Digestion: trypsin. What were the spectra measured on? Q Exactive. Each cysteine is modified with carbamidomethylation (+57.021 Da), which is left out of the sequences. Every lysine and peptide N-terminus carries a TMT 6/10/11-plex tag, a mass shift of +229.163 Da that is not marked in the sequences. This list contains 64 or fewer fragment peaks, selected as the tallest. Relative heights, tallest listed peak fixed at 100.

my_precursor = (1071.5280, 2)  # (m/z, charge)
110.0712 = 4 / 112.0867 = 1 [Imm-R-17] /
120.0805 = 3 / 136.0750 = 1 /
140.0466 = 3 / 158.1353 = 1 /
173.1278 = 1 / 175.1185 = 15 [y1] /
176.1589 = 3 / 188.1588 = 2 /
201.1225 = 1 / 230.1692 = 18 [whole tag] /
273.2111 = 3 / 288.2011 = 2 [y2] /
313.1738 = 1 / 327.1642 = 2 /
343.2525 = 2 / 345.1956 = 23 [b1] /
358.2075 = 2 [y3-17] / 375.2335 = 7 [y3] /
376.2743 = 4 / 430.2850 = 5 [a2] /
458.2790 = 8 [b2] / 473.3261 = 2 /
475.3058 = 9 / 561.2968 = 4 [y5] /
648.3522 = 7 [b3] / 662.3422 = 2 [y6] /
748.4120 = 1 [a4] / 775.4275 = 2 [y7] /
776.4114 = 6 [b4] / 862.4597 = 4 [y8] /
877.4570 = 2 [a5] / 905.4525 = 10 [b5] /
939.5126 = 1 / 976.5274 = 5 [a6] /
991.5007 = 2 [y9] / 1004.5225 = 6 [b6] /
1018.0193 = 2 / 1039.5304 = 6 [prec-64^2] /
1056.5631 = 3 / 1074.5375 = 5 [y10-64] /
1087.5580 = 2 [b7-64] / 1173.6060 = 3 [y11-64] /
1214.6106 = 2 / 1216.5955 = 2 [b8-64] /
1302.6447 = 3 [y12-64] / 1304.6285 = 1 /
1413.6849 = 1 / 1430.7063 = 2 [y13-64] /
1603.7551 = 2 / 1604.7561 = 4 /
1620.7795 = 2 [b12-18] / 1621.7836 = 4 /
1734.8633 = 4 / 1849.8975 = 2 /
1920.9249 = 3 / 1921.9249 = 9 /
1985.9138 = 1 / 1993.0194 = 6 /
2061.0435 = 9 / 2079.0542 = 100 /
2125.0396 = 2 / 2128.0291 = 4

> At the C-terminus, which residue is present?
Arginine (R)

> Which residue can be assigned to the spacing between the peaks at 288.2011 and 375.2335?
The residue mass of serine (S) is 87.0320, which matches the gap of 87.0324.

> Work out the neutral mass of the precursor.
(m/z − 1.00728) × 2 = 2141.041 Da.

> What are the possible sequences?
DIW(kyn)QEVM(ox)ESLTGESLR
P(correct): 90%

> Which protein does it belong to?
Acid phosphatase (NEMVEDRAFT_v1g239170, A7RLP2), residues 331 to 346.

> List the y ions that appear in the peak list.
y1, y2, y3, y5, y6, y7, y8 and y9.

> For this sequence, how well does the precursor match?
The expected m/z is 1071.5329, making the error -4.6 ppm.